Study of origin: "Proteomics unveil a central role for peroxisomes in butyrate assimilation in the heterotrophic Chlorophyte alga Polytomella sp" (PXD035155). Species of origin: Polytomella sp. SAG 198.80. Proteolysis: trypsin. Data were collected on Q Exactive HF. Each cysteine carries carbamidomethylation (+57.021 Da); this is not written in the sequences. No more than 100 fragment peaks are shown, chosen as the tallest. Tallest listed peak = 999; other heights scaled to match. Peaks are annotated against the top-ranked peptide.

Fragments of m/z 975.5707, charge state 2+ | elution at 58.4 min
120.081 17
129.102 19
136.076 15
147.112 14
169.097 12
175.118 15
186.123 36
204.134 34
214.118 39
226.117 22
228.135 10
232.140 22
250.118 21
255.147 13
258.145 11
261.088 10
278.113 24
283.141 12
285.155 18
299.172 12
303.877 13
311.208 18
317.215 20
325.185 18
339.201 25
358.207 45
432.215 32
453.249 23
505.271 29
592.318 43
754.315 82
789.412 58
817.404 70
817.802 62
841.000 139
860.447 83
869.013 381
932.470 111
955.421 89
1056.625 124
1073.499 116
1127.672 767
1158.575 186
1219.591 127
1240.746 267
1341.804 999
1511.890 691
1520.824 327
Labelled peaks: 147.112 is y1 | 204.134 is y2 | 317.215 is y3 | 1056.625 is y9 | 1127.672 is y10 | 1240.746 is y11 | 1341.804 is y12 | 1511.890 is y14 | 869.013 is y17²⁺ | 214.118 is b2 | 1520.824 is b15 | 129.102 is y1-H2O | 592.318 is b7-NH3 | 186.123 is a2 | 169.097 is internal PA | 226.117 is internal GPA | 325.185 is internal VGPA | 339.201 is internal PAGL
Suggested sequence: NVGPAGLTIAIIREDLIGK [99%]
Formula: C87H152N24O26 | Precursor error: -2.1 ppm | Intensity explained: 72% | Source protein: Phosphoserine aminotransferase (PPAR00522_LOCUS22059, A0A7S0VRF6) | Position in protein: 227-245 | Order not fixed by the main ion series: N1-V2, G3-A5, G6-L7, I11-D15